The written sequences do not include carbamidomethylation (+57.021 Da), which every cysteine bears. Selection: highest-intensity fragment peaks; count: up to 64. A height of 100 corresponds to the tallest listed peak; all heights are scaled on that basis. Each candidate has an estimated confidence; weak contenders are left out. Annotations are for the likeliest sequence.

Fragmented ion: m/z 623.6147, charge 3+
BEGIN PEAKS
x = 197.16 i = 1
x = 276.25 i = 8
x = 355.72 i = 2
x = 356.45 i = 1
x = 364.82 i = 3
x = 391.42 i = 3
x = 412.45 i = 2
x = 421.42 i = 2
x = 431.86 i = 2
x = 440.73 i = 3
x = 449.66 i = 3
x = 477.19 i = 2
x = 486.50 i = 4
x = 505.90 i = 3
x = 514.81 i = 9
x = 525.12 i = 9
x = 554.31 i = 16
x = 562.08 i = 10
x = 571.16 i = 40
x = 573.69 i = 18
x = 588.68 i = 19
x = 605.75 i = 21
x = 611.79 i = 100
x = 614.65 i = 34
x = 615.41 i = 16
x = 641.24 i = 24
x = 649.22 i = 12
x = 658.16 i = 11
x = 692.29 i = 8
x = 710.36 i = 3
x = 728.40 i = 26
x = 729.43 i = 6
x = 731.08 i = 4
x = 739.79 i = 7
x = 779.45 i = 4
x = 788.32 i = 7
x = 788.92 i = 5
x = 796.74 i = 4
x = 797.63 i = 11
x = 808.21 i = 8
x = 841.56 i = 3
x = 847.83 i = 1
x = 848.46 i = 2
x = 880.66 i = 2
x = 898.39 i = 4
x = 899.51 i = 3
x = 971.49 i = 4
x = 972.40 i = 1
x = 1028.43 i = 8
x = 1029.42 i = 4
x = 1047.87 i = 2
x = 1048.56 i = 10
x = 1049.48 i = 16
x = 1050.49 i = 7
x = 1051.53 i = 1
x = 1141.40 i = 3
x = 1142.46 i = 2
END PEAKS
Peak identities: 276.25 [y2 +TR], 554.31 [y4 +YD], 641.24 [y5 +S], 728.40 [y6 +S], 364.82 [y6 2+], 841.56 [y7 +L], 898.39 [y8 +G], 449.66 [y8 2+], 808.21 [b6], 971.49 [b7 +Y], 486.50 [b7 2+], 1028.43 [b8 +G], 514.81 [b8 2+], 1141.40 [b9 +L], 571.16 [b9 2+], 614.65 [b10 2+ +S], 658.16 [b11 2+ +S], 739.79 [b12 2+ +Y], 797.63 [b13 2+ +D], 710.36 [y6-H2O], 440.73 [y8-H2O 2+], 477.19 [b7-H2O 2+], 505.90 [b8-H2O 2+], 605.75 [b10-H2O 2+], 649.22 [b11-H2O 2+], 788.32 [b13-H2O 2+], 729.43 [y6 M+1], 899.51 [y8 M+1], 972.40 [b7 M+1], 1029.42 [b8 M+1], 1142.46 [b9 M+1]
Candidates:
1. ERYETEYGLSSYDTR: 99%
Elemental formula: C80H117N21O31 | Calculated monoisotopic mass: 1867.8224 Da | Intensity explained: 54% | Bonds covered: 8 of 14 | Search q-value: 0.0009 | Residues the ladder does not order: E1-E6, T14-R15

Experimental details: Species listed for the study: Synechococcus sp. and Picosynechococcus sp. PCC 7002. APEX2 proximity labelling was used to map the thylakoid lumen proteome of the cyanobacterium Synechococcus sp. PCC 7002. Biotinylated proteins from cells expressing lumen-targeted PsbU-APEX2 were compared with those from cells expressing cytoplasmic GFP-APEX2 (two independent samples each) by label-free proteomics. Sample conditions: strain: PCC 7002; material: cells; medium: A+ medium, 37 °C, continuous light; treatment: biotin-phenol 2.5 mM 30 min then H2O2 10 mM 1 min (APEX2 labelling); extract: streptavidin enrichment of biotinylated proteins, on-bead trypsin digest. Protease used: trypsin. Instrument = Q Exactive HF-X. Fragment tolerance: 0.5 m/z.